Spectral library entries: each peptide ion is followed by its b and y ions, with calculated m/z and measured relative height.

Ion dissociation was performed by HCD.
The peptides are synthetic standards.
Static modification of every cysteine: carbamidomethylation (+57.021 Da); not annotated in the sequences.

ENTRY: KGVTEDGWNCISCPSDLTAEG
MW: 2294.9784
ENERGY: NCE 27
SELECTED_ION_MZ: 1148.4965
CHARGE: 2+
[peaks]
[205.0819,0.09] y2+
[276.1190,0.08] y3+
[285.1921,0.09] b3+
[377.1667,0.18] y4+
[386.2398,0.06] b4+
[490.2508,0.09] y5+
[515.2824,0.09] b5+
[574.2455,0.07] b10++
[605.2777,0.03] y6+
[630.3093,0.22] b6+
[630.7875,0.03] b11++
[687.3308,0.04] b7+
[754.3188,0.06] b13++
[789.3625,1.00] y8+
[846.3613,0.05] b15++
[873.4101,0.31] b8+
[903.8747,0.40] b16++
[949.3931,0.22] y9+
[960.4167,0.24] b17++
[987.4531,0.25] b9+
[1010.9406,0.36] b18++
[1036.4252,0.17] y10+
[1046.4591,0.14] b19++
[1110.9805,0.15] b20++
[1147.4836,0.21] b10+
[1260.5677,0.69] b11+
[1347.5997,0.32] b12+
[1507.6304,0.33] b13+

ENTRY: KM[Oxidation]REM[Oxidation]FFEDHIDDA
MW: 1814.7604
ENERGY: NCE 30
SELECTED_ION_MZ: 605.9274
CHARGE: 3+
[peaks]
[205.0819,0.35] y2+
[281.1443,0.04] b4++
[320.1089,0.24] y3+
[354.6620,0.05] b5++
[428.1962,0.05] b6++
[433.1929,0.08] y4+
[481.1985,0.12] y8++
[501.7304,0.06] b7++
[554.7327,0.04] y9++
[561.2814,0.07] b4+
[566.2517,0.10] b8++
[570.2518,0.17] y5+
[623.7652,0.81] b9++
[685.2787,0.11] y6+
[692.2947,1.00] b10++
[708.3168,0.05] b5+
[748.8367,0.16] b11++
[806.3502,0.08] b12++
[814.3214,0.11] y7+
[844.3400,0.10] y13++
[961.3898,0.10] y8+
[1246.5231,0.05] b9+

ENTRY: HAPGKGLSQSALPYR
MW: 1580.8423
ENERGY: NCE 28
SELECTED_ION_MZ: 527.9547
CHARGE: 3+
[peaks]
[175.1190,0.04] y1+
[209.1033,0.60] b2+
[331.1927,0.02] b7++
[435.2350,0.15] y3+
[438.7379,0.02] b9++
[517.7725,0.04] b11++
[548.3191,0.08] y4+
[574.3146,0.04] b12++
[610.3433,0.04] y11++
[619.3562,0.08] y5+
[638.8541,0.04] y12++
[687.3804,1.00] y13++
[706.3882,0.15] y6+
[722.8990,0.17] y14++
[834.4468,0.04] y7+
[921.4789,0.06] y8+
[1091.5844,0.04] y10+

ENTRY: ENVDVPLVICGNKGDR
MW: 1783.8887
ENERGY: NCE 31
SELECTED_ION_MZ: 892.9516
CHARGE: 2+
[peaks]
[175.1190,0.05] y1+
[244.0928,0.13] b2+
[343.1612,0.05] b3+
[347.1674,0.03] y3+
[458.1881,0.25] b4+
[509.7585,0.02] y9++
[557.2566,0.12] b5+
[614.8270,0.38] y11++
[646.3267,0.05] y6+
[664.3612,0.13] y12++
[721.8746,0.03] y13++
[767.3934,0.03] b7+
[771.4089,0.03] y14++
[806.3574,0.12] y7+
[828.4303,0.02] y15++
[866.4618,0.01] b8+
[919.4414,0.19] y8+
[1018.5098,0.10] y9+
[1131.5939,0.05] y10+
[1228.6467,1.00] y11+
[1327.7151,0.04] y12+
[1442.7421,0.06] y13+

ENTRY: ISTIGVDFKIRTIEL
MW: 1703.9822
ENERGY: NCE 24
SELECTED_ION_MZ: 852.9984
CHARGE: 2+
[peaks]
[132.1019,0.03] y1+
[201.1234,0.03] b2+
[261.1445,0.03] y2+
[302.1711,0.17] b3+
[415.2551,0.10] b4+
[472.2766,0.05] b5+
[567.8295,0.04] y9++
[571.3450,0.07] b6+
[615.8639,0.04] b11++
[617.3637,0.06] y10++
[631.3774,0.24] y5+
[645.8745,0.30] y11++
[666.3877,0.18] b12++
[686.3719,0.14] b7+
[702.4165,0.32] y12++
[722.9297,0.67] b13++
[744.4614,0.28] y6+
[752.9403,0.58] y13++
[787.4510,1.00] b14++
[872.5564,0.17] y7+
[961.5353,0.05] b9+
[1019.6248,0.33] y8+
[1074.6194,0.16] b10+
[1134.6517,0.45] y9+
[1230.7205,0.04] b11+
[1233.7201,0.12] y10+
[1290.7416,0.63] y11+
[1403.8257,0.07] y12+
[1444.8522,0.05] b13+

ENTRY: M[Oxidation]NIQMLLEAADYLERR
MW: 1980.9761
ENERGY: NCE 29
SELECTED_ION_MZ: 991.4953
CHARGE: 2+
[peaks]
[175.1190,0.25] y1+
[331.2201,0.38] y2+
[375.1697,0.12] b3+
[736.4100,1.00] y5+
[993.5112,0.25] y8+

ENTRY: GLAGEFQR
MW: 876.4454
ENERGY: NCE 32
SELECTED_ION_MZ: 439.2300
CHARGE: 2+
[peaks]
[171.1128,0.31] b2+
[175.1190,0.11] y1+
[242.1499,0.03] b3+
[303.1775,0.04] y2+
[450.2459,0.23] y3+
[579.2885,0.10] y4+
[636.3100,0.64] y5+
[707.3471,1.00] y6+

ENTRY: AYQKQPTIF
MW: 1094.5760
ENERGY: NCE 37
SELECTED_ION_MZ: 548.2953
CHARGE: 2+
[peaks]
[166.0863,1.00] y1+
[235.1077,0.43] b2+
[279.1703,0.46] y2+
[310.1635,0.03] b5++
[363.1663,0.30] b3+
[477.2708,0.49] y4+
[491.2613,0.15] b4+
[605.3293,0.07] y5+
[619.3198,0.77] b5+
[733.4243,0.16] y6+
[817.4203,0.13] b7+
[861.4828,0.03] y7+

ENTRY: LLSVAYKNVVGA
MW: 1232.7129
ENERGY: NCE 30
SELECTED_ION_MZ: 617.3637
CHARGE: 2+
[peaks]
[147.0764,0.62] y2+
[227.1754,1.00] b2+
[246.1448,0.24] y3+
[314.2074,0.34] b3+
[413.2758,0.07] b4+
[459.2562,0.06] y5+
[587.3511,0.27] y6+
[647.3763,0.08] b6+
[750.4145,0.43] y7+
[821.4516,0.73] y8+
[889.5142,0.35] b8+
[920.5200,0.17] y9+
[988.5826,0.73] b9+
[1007.5520,0.88] y10+
[1087.6510,0.12] b10+
[1120.6361,0.08] y11+

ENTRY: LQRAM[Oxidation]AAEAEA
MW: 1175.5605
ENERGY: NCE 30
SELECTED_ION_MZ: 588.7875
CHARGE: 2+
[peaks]
[219.0975,0.18] y2+
[242.1499,0.08] b2+
[290.1347,0.15] y3+
[308.6654,0.03] b5++
[344.1840,0.15] b6++
[379.7025,0.32] b7++
[398.2510,0.05] b3+
[419.1772,0.05] y4+
[444.2238,0.95] b8++
[469.2881,0.05] b4+
[479.7424,0.66] b9++
[544.2637,0.21] b10++
[616.3235,0.19] b5+
[687.3607,0.23] b6+
[758.3978,0.56] b7+
[887.4404,1.00] b8+
[935.4251,0.06] y9+
[958.4775,0.97] b9+
[1087.5200,0.06] b10+

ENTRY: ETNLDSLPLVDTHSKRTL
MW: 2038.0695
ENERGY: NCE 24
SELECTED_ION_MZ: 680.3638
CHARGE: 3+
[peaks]
[132.1019,0.04] y1+
[231.0975,0.06] b2+
[233.1496,0.02] y2+
[345.1405,0.09] b3+
[389.2507,0.01] y3+
[421.7458,0.04] y7++
[458.2245,0.03] b4+
[479.2592,0.02] y8++
[528.7935,0.02] y9++
[573.2515,0.02] b5+
[585.3355,0.03] y10++
[604.3777,0.01] y5+
[633.8619,0.90] y11++
[690.4039,0.15] y12++
[733.9199,0.48] y13++
[791.4334,1.00] y14++
[842.4843,0.05] y7+
[847.9754,0.20] y15++
[904.9969,0.21] y16++
[954.4947,0.01] b17++
[957.5112,0.03] y8+
[1056.5796,0.02] y9+
[1266.7164,0.04] y11+

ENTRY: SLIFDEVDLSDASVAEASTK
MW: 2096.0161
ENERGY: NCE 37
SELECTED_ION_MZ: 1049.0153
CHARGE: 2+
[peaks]
[147.1128,0.14] y1+
[201.1234,1.00] b2+
[248.1605,0.18] y2+
[314.2074,0.40] b3+
[335.1925,0.31] y3+
[406.2296,0.49] y4+
[535.2722,0.29] y5+
[576.3028,0.08] b5+
[606.3093,0.54] y6+
[705.3777,0.26] y7+
[792.4098,0.26] y8+
[863.4469,0.19] y9+
[978.4738,0.18] y10+
[1065.5059,0.38] y11+
[1178.5900,0.16] y12+
[1293.6168,0.24] y13+
[1392.6853,0.09] y14+

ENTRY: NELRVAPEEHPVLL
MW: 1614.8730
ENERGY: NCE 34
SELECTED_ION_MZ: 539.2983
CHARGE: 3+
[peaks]
[132.1019,0.89] y1+
[244.0928,0.14] b2+
[245.1860,0.32] y2+
[257.1426,0.11] b4++
[306.6768,0.07] b5++
[441.3072,0.15] y4+
[467.2556,0.11] y8++
[513.2780,0.21] b4+
[519.7643,0.03] b9++
[588.2938,1.00] b10++
[612.3464,0.20] b5+
[630.3589,0.03] y11++
[636.8202,0.46] b11++
[683.3835,0.31] b6+
[686.3544,0.68] b12++
[707.4086,0.03] y6+
[742.8964,0.18] b13++
[751.4223,0.06] y13++
[836.4512,0.03] y7+
[909.4789,0.10] b8+
[933.5040,0.21] y8+
[1038.5215,0.46] b9+
[1175.5803,0.24] b10+